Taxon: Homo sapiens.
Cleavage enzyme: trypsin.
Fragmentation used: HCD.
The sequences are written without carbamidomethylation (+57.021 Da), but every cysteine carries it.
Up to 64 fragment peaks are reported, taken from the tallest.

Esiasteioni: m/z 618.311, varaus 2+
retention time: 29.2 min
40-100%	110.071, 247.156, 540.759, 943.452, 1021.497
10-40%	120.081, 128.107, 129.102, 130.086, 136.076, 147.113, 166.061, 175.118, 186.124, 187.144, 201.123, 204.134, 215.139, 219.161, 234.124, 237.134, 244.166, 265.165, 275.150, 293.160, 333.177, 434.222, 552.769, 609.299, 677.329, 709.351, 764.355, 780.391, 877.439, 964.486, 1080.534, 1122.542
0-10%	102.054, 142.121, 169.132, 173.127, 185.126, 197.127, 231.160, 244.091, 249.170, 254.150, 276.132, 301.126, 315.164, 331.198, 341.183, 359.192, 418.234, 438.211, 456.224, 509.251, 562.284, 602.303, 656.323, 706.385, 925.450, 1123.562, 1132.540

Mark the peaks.
147.113 -> y1 | 204.134 -> y2 | 333.177 -> y3 | 434.222 -> y4 | 562.284 -> y5 | 709.351 -> y6 | 780.391 -> y7 | 943.452 -> y8 | 540.759 -> y9^2+ | 293.160 -> b2 | 456.224 -> b3 | 129.102 -> y1-H2O | 130.086 -> y1-NH3 | 186.124 -> y2-H2O | 315.164 -> y3-H2O | 925.450 -> y8-H2O | 275.150 -> b2-H2O | 438.211 -> b3-H2O | 509.251 -> b4-H2O | 656.323 -> b5-H2O | 128.107 -> a1 | 265.165 -> a2 | 609.299 -> precursor-H2O^2+ | 276.132 -> internal-FQ | 102.054 -> imm(E) | 110.071 -> imm(H) | 120.081 -> imm(F) | 136.076 -> imm(Y)

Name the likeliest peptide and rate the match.
[Acetyl]-LHYAFQTEGK 0.90

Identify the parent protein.
Ribosomal protein S6 kinase alpha-6 (RPS6KA6, Q9UK32), residues 138 to 147; number of other genes with the same peptide: 3.

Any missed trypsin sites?
No missed sites.

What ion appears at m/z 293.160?
m/z: 293.160 | Ion: b2 | Description: the first 2 residues (LH), charge 1+